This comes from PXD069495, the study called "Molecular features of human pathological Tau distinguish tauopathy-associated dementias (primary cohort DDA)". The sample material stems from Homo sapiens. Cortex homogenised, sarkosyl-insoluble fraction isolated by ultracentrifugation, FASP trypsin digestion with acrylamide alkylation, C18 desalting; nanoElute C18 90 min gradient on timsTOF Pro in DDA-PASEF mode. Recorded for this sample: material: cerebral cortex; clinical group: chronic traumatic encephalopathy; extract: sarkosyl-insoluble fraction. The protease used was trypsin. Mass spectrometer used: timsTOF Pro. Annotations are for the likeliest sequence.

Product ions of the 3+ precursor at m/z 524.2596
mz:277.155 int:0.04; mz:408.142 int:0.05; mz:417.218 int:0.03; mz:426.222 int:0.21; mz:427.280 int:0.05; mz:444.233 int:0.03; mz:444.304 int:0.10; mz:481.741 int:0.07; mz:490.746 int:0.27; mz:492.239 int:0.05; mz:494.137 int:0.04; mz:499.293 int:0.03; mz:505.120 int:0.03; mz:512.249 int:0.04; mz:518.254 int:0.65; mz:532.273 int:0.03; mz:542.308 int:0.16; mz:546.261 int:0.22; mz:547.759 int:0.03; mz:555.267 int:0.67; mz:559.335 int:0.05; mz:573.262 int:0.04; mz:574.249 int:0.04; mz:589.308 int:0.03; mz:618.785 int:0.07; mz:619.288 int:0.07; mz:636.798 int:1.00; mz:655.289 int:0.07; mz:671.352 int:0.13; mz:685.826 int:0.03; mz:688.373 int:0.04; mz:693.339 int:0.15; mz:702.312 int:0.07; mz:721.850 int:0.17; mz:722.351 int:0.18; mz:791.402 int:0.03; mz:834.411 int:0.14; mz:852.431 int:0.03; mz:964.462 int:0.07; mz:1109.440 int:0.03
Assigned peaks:
- y9²⁺, 636.798
- y8²⁺, 555.267
- precursor-H2O³⁺, 518.254
- y7²⁺, 490.746
- y8-H2O²⁺, 546.261
- y6²⁺, 426.222
- y11²⁺ isotope, 722.351
- y11²⁺, 721.850
- y4-NH3, 542.308
- y10²⁺, 693.339
- y6-NH3, 834.411
- y5-NH3, 671.352
- y3, 444.304
- y7-H2O²⁺, 481.741
- b6-H2O, 702.312
- y3-NH3, 427.280
- y4, 559.335
- int YED, 408.142
- y5, 688.373
- int IY, 277.155
- b5-H2O, 573.262
- b5-NH3, 574.249
- y6-H2O²⁺, 417.218
- b9-H2O, 1109.440
Likeliest peptide: QGIYEEYEDIRR (confidence 99%)
Molecular formula: C68H103N19O24
Calculated monoisotopic mass: 1569.7423 Da
Precursor mass error: +9.3 ppm
Share of listed intensity explained: 87%
Cleavages seen: 9 of 11
Protein match: Tyrosine-protein phosphatase non-receptor type 9 (PTPN9, P43378)
Residues: 301-312
Precursor neutral mass: 1569.757 Da